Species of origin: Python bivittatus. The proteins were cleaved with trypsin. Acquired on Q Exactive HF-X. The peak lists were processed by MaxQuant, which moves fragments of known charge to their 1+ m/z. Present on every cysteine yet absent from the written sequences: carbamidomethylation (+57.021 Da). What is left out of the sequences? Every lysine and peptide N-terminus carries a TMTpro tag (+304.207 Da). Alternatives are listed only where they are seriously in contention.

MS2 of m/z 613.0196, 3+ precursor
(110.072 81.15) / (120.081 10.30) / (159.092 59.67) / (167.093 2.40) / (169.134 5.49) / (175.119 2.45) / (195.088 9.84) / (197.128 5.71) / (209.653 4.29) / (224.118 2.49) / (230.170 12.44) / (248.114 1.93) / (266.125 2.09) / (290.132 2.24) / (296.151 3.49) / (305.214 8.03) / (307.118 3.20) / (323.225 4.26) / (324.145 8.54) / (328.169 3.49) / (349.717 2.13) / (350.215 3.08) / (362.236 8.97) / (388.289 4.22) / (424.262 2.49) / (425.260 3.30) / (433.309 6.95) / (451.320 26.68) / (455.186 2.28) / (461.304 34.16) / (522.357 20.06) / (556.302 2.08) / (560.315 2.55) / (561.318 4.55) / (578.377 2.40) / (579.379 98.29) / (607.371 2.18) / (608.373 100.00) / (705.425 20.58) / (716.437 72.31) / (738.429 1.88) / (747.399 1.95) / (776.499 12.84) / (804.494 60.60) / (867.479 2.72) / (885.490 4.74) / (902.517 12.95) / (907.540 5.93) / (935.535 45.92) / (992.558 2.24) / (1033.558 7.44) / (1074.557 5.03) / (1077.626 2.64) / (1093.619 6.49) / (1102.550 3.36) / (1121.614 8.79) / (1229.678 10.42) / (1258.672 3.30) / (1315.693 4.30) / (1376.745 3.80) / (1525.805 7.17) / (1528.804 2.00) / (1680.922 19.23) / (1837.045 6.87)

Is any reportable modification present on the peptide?
No, none.

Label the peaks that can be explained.
451.320 = y1 | 522.357 = y2 | 579.379 = y3 | 716.437 = y4 | 902.517 = y5 | 1033.558 = y6 | 1229.678 = y8 | 1376.745 = y9 | 362.236 = b1 | 461.304 = b2 | 608.373 = b3 | 705.425 = b4 | 804.494 = b5 | 935.535 = b6 | 1121.614 = b7 | 1258.672 = b8 | 1315.693 = b9 | 885.490 = y5-NH3 | 433.309 = a2 | 776.499 = a5 | 907.540 = a6 | 1093.619 = a7 | 1837.045 = prec | 167.093 = int(HG-CO) | 169.134 = int(PV-CO) | 195.088 = int(HG) | 197.128 = int(PV) | 266.125 = int(HGA) | 296.151 = int(WH-CO) | 324.145 = int(WH) | 328.169 = int(PVM) | 455.186 = int(MWH) | 110.072 = imm. H | 120.081 = imm. F | 159.092 = imm. W | 305.214 = intact tag

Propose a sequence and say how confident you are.
1. GVFPVMWHGAK: 0.99

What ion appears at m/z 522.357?
The ion y2 accounts for m/z 522.357: the last 2 residues (AK), charge 1+.

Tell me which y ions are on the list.
y1, y2, y3, y4, y5, y6, y8 and y9.